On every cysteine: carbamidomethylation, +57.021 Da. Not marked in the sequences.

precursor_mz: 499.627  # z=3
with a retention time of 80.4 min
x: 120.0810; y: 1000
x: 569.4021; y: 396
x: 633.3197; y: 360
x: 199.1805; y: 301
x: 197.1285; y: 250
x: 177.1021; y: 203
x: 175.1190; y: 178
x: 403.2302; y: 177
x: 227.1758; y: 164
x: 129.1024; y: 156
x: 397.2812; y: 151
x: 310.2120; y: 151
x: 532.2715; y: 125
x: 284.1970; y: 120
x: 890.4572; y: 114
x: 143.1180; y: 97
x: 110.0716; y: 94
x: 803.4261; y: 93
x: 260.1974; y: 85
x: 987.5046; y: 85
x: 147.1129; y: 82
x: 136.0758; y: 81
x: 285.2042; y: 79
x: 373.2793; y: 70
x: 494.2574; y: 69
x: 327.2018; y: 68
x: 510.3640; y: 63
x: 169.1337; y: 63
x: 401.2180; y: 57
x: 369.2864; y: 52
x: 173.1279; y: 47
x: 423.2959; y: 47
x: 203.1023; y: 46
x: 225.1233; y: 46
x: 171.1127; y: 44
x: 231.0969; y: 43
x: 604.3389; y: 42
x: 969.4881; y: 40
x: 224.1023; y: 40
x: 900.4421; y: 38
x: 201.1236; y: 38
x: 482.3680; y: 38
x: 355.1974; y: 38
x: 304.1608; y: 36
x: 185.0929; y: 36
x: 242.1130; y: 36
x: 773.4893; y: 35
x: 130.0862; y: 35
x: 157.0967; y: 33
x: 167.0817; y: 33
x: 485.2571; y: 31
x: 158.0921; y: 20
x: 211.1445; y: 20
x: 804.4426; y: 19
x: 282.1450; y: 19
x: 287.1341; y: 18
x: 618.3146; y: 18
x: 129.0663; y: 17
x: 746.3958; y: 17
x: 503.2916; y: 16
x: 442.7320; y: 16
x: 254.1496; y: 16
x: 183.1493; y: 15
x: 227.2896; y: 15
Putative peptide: IIIGIPSGITEVER
Certainty: 98%
Modified residues: none; Chemical formula: C67H117N17O21; Calculated mass: 1495.8610 Da; Matched intensity: 38%; From protein: Cell shape-determining protein MreB (mreB, A0A7Y4M679); Taxon: Myxococcus xanthus; Measured neutral mass: 1495.859 Da; Residues the ladder does not order: I3-G4, G8-I9
Marked peaks:
- 158.0921: y1-17
- 175.1190: y1
- 199.1805: a2
- 224.1023: internal PSG-18
- 227.1758: b2
- 242.1130: internal PSG
- 284.1970: internal IIG
- 287.1341: y2-17
- 304.1608: y2
- 355.1974: internal GIPS
- 369.2864: a4
- 397.2812: b4
- 403.2302: y3
- 482.3680: a5
- 485.2571: y9-18^2
- 494.2574: y9^2
- 510.3640: b5
- 532.2715: y4
- 633.3197: y5
- 803.4261: y7
- 890.4572: y8
- 987.5046: y9

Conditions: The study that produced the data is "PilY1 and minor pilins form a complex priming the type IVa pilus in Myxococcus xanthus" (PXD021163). The sample is from Myxococcus xanthus DK 1622. Recorded for this sample: strain: DK1622 derivative. Enzyme: trypsin. Instrument used: Q Exactive.